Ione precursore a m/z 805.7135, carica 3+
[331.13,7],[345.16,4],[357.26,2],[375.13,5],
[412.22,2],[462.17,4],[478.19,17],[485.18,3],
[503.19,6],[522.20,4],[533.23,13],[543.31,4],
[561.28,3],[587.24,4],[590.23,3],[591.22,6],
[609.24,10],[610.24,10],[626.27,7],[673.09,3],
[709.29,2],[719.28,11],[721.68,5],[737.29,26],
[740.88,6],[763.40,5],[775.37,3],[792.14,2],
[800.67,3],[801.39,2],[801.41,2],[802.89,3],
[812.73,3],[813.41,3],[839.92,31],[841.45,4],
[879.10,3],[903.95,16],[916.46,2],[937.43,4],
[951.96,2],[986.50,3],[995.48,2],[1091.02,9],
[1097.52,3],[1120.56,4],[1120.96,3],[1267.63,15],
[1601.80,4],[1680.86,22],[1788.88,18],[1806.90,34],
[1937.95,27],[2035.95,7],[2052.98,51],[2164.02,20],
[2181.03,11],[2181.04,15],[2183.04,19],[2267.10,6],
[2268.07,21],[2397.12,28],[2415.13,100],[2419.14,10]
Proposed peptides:
  FSQDMQPTNVFGGKDGYGEPIK (confidence 99%)
Calculated mass: 2414.1213 Da
Precursor mass error: -1.1 ppm
Bond coverage: 12 of 21
Neutral mass: 2414.119 Da
Annotation: y3 = 357.26 | y5 = 543.31 | y7 = 763.40 | y11 = 1120.56 | y12 = 1267.63 | y14++ = 740.88 | y16++ = 839.92 | y17 = 1806.90 | y17++ = 903.95 | y18 = 1937.95 | y19 = 2052.98 | y20 = 2181.03 | y20++ = 1091.02 | y21 = 2268.07 | b4 = 478.19 | b5 = 609.24 | b6 = 737.29 | y17-H2O = 1788.88 | y19-NH3 = 2035.95 | y20-NH3 = 2164.02 | b3-H2O = 345.16 | b5-H2O = 591.22 | b6-H2O = 719.28 | a6 = 709.29 | precursor = 2415.13 | int(SQD) = 331.13 | int(QDM) = 375.13 | int(QDMQ) = 503.19

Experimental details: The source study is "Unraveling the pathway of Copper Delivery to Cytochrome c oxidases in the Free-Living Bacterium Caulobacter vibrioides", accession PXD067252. This sample is of Caulobacter vibrioides NA1000 origin. The proteins had been digested by trypsin. Spectra were acquired on timsTOF Pro.